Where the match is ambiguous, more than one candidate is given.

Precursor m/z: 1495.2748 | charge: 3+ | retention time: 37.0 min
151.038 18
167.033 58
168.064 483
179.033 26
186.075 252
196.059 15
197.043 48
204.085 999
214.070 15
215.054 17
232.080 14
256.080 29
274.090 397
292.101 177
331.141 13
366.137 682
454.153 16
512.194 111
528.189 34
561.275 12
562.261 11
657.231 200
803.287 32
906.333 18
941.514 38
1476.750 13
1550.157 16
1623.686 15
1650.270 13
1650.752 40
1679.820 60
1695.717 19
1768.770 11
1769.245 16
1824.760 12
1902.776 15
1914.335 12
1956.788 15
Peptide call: no peptide assigned

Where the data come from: For digestion, trypsin was used. Fragmentation technique: HCD.